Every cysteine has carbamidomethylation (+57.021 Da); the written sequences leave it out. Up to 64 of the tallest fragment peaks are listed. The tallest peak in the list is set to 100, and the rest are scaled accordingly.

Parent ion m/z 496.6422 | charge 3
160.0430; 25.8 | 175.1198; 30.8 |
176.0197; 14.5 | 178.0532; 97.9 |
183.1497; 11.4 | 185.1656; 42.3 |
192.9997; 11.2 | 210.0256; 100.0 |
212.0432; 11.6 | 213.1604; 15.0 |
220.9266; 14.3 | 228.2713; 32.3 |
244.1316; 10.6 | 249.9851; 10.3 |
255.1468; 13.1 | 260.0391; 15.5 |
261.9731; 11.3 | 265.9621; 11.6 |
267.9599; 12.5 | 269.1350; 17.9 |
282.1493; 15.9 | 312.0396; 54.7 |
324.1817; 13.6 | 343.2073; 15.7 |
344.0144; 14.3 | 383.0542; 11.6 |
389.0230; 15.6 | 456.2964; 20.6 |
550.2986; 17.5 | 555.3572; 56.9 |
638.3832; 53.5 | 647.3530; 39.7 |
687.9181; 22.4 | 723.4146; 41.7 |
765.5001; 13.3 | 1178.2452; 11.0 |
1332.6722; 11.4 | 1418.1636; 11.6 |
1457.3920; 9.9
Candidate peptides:
#1 LVERPQPIVLAPR, 0.99
Modifications: none | Monoisotopic mass: 1486.8984 Da | Precursor error: +4.3 ppm | Explained intensity: 34% | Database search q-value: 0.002 | Precursor neutral mass: 1486.905 Da
What each peak is: y1 = 175.1198 | a2 = 185.1656 | b2 = 213.1604 | y2-NH3 = 255.1468 | y3 = 343.2073 | y4 = 456.2964 | y5 = 555.3572 | y11++ = 638.3832 | y12++ = 687.9181 | b6 = 723.4146 | y7 = 765.5001

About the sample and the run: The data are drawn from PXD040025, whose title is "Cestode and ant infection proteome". Material from Temnothorax nylanderi was analysed. The proteins underwent trypsin digestion. Run on Q Exactive HF, fragmented with HCD.